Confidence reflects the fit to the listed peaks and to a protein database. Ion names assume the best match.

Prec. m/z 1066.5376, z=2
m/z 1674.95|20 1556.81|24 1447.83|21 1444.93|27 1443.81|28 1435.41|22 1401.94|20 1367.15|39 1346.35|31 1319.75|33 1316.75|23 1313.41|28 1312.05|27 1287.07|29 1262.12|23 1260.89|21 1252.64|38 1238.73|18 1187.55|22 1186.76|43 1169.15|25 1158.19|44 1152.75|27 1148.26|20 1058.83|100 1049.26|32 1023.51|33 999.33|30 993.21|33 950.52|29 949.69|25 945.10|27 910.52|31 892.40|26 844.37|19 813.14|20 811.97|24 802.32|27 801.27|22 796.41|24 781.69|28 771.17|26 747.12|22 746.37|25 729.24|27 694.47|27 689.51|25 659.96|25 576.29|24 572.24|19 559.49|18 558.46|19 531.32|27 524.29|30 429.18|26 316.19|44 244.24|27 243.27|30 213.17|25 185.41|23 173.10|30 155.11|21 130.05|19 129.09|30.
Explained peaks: 531.32 is y4 | 694.47 is y5 | 910.52 is y7 | 1023.51 is y8 | 1186.76 is y9 | 1443.81 is y11 | 1556.81 is y12 | 949.69 is y15^2 | 993.21 is y16^2 | 576.29 is b5 | 689.51 is b6 | 129.09 is y1-H2O | 316.19 is b3-H2O | 429.18 is b4-H2O | 558.46 is b5-H2O | 1319.75 is b11-H2O | 1444.93 is y11 isotope
Likeliest peptide: FSVLELQEYLDTYNNRK - confident, 99%
Elemental formula: C96H146N24O31
Matched intensity: 28%
Source protein: Protein furry homolog (Fry, E9Q8I9)
Species: Mus musculus
Neutral mass: 2131.061 Da
Order not shown by the fragments: V3-E5, Q7-E8, D11-T12, N14-K17

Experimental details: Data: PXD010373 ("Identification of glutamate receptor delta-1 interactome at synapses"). This one is from Mus musculus. Conditions of this sample: strain: Swiss; material: brain synaptic membrane fraction; time: postnatal day 15; extract: immunoprecipitation, on-bead tryptic digest. The digesting enzyme was trypsin. Which instrument and fragmentation? Orbitrap Fusion Lumos and HCD. The fragment scans are low resolution (about ±0.5 m/z).